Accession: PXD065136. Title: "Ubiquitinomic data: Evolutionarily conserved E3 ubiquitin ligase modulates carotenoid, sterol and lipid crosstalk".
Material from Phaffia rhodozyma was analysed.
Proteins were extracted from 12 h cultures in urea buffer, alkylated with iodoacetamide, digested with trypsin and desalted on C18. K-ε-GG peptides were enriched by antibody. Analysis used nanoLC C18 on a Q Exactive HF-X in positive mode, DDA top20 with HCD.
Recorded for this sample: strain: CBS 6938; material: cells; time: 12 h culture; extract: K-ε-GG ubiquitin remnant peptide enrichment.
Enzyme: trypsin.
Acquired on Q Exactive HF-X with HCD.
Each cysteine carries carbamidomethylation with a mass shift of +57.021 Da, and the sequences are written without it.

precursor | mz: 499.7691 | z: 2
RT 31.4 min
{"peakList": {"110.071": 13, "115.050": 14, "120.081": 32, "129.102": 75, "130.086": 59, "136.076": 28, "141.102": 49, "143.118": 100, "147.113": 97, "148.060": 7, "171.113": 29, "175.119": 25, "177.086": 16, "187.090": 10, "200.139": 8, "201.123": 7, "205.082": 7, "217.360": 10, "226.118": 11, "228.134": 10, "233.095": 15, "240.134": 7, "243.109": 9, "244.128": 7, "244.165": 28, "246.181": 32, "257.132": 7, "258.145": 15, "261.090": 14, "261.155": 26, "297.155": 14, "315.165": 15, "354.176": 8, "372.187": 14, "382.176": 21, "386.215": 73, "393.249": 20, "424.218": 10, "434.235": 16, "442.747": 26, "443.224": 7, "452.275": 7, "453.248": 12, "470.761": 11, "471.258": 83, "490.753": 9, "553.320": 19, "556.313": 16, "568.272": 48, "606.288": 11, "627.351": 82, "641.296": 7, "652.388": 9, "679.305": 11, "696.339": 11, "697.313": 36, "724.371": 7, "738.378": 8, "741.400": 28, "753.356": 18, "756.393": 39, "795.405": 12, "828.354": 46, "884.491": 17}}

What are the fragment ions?
147.113 [y1+] | 246.181 [y2+] | 393.249 [y3+] | 556.313 [y4+] | 627.351 [y5+] | 756.393 [y6+] | 372.187 [b2+] | 443.224 [b3+] | 606.288 [b4+] | 753.356 [b5+] | 129.102 [y1-H2O+] | 130.086 [y1-NH3+] | 738.378 [y6-H2O+] | 354.176 [b2-H2O+] | 382.176 [AYF internal] | 120.081 [F immonium] | 136.076 [Y immonium]

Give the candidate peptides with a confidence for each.
#1 K(+114.04)EAYFVK (99%)